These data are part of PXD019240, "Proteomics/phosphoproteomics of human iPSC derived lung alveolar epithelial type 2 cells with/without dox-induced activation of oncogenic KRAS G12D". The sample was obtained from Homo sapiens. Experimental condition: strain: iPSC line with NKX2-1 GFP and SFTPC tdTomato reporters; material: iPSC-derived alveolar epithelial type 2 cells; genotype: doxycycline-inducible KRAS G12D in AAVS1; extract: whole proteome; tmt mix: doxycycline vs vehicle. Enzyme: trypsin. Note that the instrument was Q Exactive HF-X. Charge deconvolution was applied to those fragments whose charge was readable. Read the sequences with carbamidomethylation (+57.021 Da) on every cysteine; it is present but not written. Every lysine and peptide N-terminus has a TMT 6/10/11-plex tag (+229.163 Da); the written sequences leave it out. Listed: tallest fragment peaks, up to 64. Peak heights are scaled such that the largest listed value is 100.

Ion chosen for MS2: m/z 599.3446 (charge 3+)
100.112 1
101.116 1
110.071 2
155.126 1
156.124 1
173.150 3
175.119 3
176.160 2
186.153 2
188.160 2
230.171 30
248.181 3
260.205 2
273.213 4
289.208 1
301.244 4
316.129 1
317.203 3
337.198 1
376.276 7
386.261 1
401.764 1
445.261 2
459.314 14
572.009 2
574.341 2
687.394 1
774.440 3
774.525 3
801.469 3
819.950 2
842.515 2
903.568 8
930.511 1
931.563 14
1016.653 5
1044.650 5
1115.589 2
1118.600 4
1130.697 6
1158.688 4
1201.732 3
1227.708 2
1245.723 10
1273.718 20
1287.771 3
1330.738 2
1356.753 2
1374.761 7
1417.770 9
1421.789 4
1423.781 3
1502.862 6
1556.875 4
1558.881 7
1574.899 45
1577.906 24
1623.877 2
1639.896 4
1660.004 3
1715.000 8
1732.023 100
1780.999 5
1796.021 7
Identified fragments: 230.171 (tag ion) | 1273.718 (b7) | 459.314 (y2-CH4SO) | 931.563 (b4) | 1245.723 (a7) | 903.568 (a4) | 1796.021 (p) | 376.276 (y1) | 1130.697 (a6) | 1016.653 (a5) | 1044.650 (b5) | 1158.688 (b6) | 801.469 (y5-CH4SO) | 317.203 (b1) | 774.525 (a3) | 1287.771 (y7-CH4SO) | 574.341 (y3-CH4SO) | 445.261 (b2) | 1356.753 (b8-CH4SO) | 930.511 (y6-CH4SO) | 401.764 (b3²⁺) | 289.208 (a1)
Call: SQKEINDM[Oxidation]K
Assignment confidence: fairly confident, 90%
PTMs: oxidation on M8
Chemical formula: C68[13C]12H137N16[15N]3O24S
Precursor mass error: +0.1 ppm
Explained intensity: 35%
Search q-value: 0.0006